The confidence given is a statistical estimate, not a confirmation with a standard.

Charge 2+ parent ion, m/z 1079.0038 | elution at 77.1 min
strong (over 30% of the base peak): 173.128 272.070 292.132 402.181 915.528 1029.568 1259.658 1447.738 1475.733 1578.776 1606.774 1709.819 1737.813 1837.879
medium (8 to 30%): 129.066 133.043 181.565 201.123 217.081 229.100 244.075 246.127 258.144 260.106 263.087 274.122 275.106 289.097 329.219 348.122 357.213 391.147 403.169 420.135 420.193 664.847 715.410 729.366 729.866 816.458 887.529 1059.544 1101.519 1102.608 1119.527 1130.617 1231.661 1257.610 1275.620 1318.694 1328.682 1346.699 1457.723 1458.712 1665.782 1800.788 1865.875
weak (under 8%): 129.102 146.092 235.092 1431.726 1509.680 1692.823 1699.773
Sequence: TVGVTTRTVNTESEMMQC(cam)L, probability 99%
Modified residues: carbamidomethylation on C18; Formula: C86H149N25O33S3; Calculated monoisotopic mass: 2155.9912 Da; Precursor error: +0.9 ppm; Bonds covered: 14 of 18; Neutral mass: 2155.993 Da; Residues the ladder does not order: T1-V2, T5-R7, C18-L19
Fragment matches:
ion	m/z
immonium C(cam)	133.04
a2+	173.13
b2+	201.12
int. ES	217.08
int. MM-CO	235.09
b3+	258.14
int. MQ	260.11
int. MM	263.09
y2-H2O+	274.12
int. QC(cam)	289.10
y2+	292.13
a4+	329.22
int. SEM	348.12
b4+	357.21
int. MMQ	391.15
y3-H2O+	402.18
int. MQC(cam)	420.14
y3+	420.19
b13-H2O++	664.85
b7+	715.41
b14-H2O++	729.37
b14-H2O++ M+1	729.87
b8+	816.46
a9+	887.53
b9+	915.53
b10+	1029.57
b11+	1130.62
a12+	1231.66
b12+	1259.66
a13+	1318.69
b13-H2O+	1328.68
b13+	1346.70
a14+	1447.74
b14-H2O+	1457.72
b14-NH3+	1458.71
b14+	1475.73
a15+	1578.78
b15+	1606.77
a16+	1709.82
b16+	1737.81
y15+	1800.79
a17+	1837.88
b17+	1865.88

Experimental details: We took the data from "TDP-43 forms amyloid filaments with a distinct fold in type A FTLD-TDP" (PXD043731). The sample was obtained from Homo sapiens. Proteins were digested with chymotrypsin. Recorded with HCD fragmentation (instrument: Orbitrap Eclipse).